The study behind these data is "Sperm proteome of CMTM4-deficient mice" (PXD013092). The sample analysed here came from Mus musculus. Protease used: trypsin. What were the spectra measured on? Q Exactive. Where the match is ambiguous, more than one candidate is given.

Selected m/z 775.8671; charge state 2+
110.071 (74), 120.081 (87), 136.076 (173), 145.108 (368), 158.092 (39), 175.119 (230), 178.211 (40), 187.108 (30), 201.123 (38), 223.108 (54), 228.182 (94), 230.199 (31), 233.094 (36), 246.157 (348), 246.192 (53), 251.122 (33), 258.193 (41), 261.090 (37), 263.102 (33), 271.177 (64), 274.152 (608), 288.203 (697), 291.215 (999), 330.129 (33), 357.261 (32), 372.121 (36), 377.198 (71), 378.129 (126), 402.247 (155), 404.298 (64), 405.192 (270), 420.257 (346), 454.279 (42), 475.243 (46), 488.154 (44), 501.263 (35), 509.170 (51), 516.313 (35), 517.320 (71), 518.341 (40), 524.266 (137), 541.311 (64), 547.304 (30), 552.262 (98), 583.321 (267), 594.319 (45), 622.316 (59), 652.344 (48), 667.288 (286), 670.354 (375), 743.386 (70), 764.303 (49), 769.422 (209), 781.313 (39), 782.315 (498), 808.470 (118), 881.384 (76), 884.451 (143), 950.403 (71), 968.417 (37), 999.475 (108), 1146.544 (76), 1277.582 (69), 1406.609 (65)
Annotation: y1 +K[iTRAQ4plex] (291.215), y2 +E (420.257), y3 +Y (583.321), y4 +S (670.354), y5 +V (769.422), y6 +D (884.451), y7 +D (999.475), y8 +F (1146.544), y9 +M (1277.582), b1 +[iTRAQ4plex]-E (274.152), b2 +M (405.192), b3 +F (552.262), b4 +D (667.288), b5 +D (782.315), b6 +V (881.384), b7 +S (968.417), y2-18 (402.247), y4-18 (652.344), b5-18 (764.303), b7-18 (950.403), a1 (246.157), a2 (377.198), a3 (524.266), int VS (187.108), int FD (263.102), int DDV (330.129), int FDD (378.129), int MFDD (509.170), F immonium (120.081), Y immonium (136.076), tag ion (145.108)
ID: [iTRAQ4plex]-EMFDDVSYEK[iTRAQ4plex]
Estimated confidence: high
Elemental formula: C63[13C]6H103N13[15N]2O23S; Share of listed intensity explained: 71%; Measured neutral mass: 1549.720 Da